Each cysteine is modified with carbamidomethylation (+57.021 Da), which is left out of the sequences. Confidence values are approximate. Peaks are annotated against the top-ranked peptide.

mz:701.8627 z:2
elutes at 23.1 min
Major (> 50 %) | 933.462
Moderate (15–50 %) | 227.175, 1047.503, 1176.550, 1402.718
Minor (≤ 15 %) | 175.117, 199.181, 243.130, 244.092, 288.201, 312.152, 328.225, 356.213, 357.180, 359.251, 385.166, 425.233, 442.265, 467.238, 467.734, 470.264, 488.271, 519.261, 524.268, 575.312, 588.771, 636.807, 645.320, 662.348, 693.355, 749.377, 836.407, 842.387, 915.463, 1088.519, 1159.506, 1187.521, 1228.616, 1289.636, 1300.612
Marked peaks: 175.12 = y1 +R; 288.20 = y2 +L; 575.31 = y5 +SEA; 662.35 = y6 +S; 749.38 = y7 +S; 836.41 = y8 +S; 933.46 = y9 +P; 467.24 = y9++; 1047.50 = y10 +N; 1176.55 = y11 +E; 588.77 = y11++; 1289.64 = y12 +L; 645.32 = y12++; 227.18 = b2 +IL; 356.21 = b3 +E; 470.26 = b4 +N; 1228.62 = b12; 915.46 = y9-H2O; 1159.51 = y11-NH3; 636.81 = y12-NH3++; 199.18 = a2; 328.23 = a3; 442.27 = a4; 693.36 = precursor-NH3++; 1402.72 = precursor; 244.09 = int. EN
Sequence: ILENPSSSSEALR
Assignment confidence: very high
Modifications: none
Elemental formula: C58H99N17O23
Monoisotopic mass: 1401.7100 Da
Intensity explained: 89%
Bonds covered: 10 of 12
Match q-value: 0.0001
Observed mass: 1401.711 Da

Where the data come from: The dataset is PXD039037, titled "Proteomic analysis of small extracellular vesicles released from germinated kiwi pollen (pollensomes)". Sample species: Actinidia chinensis. Proteins were subjected to digestion with trypsin. Data acquired on TripleTOF 6600.